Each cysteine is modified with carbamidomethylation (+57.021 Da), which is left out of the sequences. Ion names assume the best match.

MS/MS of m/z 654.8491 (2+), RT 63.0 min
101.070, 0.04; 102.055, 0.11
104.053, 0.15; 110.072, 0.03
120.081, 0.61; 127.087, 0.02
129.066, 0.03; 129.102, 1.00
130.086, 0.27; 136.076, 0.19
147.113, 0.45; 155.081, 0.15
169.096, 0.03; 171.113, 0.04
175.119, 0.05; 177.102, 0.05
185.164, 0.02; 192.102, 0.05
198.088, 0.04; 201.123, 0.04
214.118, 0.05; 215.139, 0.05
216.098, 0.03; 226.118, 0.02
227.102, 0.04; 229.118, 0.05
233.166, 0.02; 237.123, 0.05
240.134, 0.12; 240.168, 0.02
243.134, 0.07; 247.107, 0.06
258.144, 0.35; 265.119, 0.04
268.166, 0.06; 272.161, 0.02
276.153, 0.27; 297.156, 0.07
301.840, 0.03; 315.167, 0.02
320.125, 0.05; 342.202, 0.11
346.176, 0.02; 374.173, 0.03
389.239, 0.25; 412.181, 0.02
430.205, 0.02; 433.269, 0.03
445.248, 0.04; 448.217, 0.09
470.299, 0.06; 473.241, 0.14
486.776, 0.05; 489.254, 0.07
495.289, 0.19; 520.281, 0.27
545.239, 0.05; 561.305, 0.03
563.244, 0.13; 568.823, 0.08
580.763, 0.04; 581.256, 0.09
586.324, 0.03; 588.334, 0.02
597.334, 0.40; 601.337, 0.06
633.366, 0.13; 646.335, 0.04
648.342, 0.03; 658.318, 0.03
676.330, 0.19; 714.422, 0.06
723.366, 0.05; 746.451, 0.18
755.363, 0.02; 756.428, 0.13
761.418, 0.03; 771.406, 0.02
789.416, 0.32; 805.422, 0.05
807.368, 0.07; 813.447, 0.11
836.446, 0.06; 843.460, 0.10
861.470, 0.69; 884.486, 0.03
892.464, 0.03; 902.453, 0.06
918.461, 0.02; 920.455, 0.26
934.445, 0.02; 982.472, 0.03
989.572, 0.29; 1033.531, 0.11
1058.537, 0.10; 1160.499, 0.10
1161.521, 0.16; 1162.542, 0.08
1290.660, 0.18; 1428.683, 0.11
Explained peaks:
* 102.055 = E immonium
* 104.053 = M immonium
* 120.081 = F immonium
* 129.102 = y_1-H2O
* 130.086 = y_1-NH3
* 147.113 = y_1
* 201.123 = int(DL-CO)
* 215.139 = int(LE-CO)
* 229.118 = int(DL)
* 243.134 = int(LE)
* 258.144 = y_2-H2O
* 276.153 = y_2
* 320.125 = b_3
* 342.202 = int(DLI)
* 374.173 = int(MLE)
* 389.239 = y_3
* 430.205 = b_4-H2O
* 448.217 = b_4
* 470.299 = int(KDLI)
* 473.241 = int(DLIM)
* 486.776 = y_8-NH3²⁺
* 495.289 = y_8²⁺
* 520.281 = y_4
* 545.239 = b_5-H2O
* 563.244 = b_5
* 568.823 = y_9²⁺
* 588.334 = y_10-H2O²⁺
* 597.334 = y_10²⁺
* 633.366 = y_5
* 646.335 = precursor-NH3²⁺
* 658.318 = b_6-H2O
* 676.330 = b_6
* 746.451 = y_6
* 761.418 = a_7
* 771.406 = b_7-H2O
* 789.416 = b_7
* 843.460 = y_7-H2O
* 861.470 = y_7
* 892.464 = a_8
* 902.453 = b_8-H2O
* 920.455 = b_8
* 989.572 = y_8
* 1033.531 = b_9
First choice: DGFKDLIMLEK
Reliability: very strong
Mods: none
Elemental formula: C59H97N13O18S
Share of listed intensity explained: 71%
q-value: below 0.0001
Source protein: Dihydrodipicolinate synthetase (SMACR_07903, A0A8S8ZN77)
Measured neutral mass: 1307.684 Da
Order not fixed by the main ion series: none
Probable second peptide in the scan: GASVIVNYVSSAGPANEVVK, 3+, precursor 654.35. Ions: b_2 129.066, b_3 216.098, b_4 315.167, y_7 756.428, y_8 813.447, y_9 884.486

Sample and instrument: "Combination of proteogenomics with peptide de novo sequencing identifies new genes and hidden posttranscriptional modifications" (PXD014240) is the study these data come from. Origin (species): Sordaria macrospora. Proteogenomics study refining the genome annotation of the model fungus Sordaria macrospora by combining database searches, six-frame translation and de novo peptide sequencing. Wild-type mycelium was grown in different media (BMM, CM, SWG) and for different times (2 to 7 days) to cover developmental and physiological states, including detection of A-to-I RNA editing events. Experimental condition: strain: R19027 (wild type); genotype: wild type; genome: PRJNA391581; material: mycelium; time: 7 days; medium: BMM liquid medium; method: trypsin digestion, pH 8. Digestion enzyme: trypsin.